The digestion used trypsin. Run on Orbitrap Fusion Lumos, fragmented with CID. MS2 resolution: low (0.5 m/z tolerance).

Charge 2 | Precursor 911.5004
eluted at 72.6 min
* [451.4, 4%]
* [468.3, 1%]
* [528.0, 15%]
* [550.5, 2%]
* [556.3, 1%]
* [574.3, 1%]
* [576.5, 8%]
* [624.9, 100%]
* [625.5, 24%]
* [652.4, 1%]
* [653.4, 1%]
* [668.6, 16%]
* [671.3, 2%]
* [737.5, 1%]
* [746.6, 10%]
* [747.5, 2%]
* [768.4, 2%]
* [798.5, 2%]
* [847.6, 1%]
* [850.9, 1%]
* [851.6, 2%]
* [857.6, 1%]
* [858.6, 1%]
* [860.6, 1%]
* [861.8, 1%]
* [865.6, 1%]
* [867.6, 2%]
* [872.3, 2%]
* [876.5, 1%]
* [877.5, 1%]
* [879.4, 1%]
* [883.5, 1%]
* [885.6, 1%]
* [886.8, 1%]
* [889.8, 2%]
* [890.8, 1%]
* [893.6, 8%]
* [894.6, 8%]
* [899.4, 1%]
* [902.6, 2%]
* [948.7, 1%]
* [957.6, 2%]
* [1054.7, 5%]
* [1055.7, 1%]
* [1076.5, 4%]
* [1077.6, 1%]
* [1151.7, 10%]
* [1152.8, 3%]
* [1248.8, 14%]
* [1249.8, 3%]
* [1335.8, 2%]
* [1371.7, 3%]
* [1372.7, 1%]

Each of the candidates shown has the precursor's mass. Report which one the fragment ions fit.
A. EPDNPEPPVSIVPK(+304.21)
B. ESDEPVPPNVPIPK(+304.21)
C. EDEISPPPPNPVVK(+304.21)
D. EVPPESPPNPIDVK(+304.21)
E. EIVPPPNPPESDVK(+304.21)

C; EDEISPPPPNPVVK(+304.21).

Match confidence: confident, 99%
Annotation: 624.9 [y9^2] | 668.6 [y10^2] | 528.0 [y7^2] | 1248.8 [y9] | 746.6 [y4] | 1151.7 [y8] | 576.5 [y8^2] | 1054.7 [y7] | 451.4 [y1] | 1076.5 [b10] | 1249.8 [y9 13C] | 1371.7 [b13] | 1152.8 [y8 13C] | 550.5 [y2] | 1335.8 [y10] | 902.6 [precursor-H2O^2] | 747.5 [y4 13C] | 1055.7 [y7 13C] | 1372.7 [b13 13C] | 1077.6 [b10 13C]